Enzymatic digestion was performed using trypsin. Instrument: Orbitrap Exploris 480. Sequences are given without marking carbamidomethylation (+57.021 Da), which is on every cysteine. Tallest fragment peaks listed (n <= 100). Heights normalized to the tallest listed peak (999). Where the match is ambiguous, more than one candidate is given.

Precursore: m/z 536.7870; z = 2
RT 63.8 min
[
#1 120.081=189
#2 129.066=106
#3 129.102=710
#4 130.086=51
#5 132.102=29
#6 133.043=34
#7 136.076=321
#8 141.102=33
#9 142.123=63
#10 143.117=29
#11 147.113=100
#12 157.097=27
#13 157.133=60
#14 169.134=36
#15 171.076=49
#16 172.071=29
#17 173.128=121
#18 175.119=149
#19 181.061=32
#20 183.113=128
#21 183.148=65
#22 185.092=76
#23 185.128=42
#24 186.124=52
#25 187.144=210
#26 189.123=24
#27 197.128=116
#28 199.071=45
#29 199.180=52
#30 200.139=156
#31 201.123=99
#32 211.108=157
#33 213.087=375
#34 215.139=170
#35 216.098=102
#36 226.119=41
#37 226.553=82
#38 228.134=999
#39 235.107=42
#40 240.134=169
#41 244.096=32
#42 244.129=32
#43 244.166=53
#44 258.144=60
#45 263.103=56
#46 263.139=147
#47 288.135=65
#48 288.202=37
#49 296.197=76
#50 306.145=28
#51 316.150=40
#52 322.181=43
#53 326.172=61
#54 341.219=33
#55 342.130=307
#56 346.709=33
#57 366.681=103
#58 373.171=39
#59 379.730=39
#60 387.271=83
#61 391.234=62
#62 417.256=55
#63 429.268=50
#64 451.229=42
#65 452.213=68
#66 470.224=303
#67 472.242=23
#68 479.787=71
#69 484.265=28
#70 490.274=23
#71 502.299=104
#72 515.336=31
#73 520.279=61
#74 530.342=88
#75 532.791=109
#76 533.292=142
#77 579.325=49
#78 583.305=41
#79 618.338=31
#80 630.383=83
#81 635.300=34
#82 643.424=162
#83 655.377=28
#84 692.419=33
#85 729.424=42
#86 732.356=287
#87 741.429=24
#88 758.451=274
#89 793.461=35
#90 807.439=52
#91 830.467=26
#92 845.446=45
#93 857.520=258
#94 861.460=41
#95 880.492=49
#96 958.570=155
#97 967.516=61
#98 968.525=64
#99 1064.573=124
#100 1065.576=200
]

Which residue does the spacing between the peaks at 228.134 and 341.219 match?
They sit 113.085 apart, and that matches leucine or isoleucine (L/I) (residue mass 113.084).

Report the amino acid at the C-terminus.
F, that is, phenylalanine.

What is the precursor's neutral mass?
In daltons, 1071.559, from (m/z − 1.00728) × 2.

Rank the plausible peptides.
1. LNIPDEKPF (confidence 99%)

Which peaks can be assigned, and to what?
Imm-F at 120.081; a2+ at 200.139; b2-NH3+ at 211.108; b2+ at 228.134; y2+ at 263.139; internal IPD at 326.172; b3+ at 341.219; internal PDE at 342.130; y6++ at 366.681; internal DEK at 373.171; y3+ at 391.234; internal PDEK at 470.224; y4+ at 520.279; y5+ at 635.300; y6+ at 732.356; y7+ at 845.446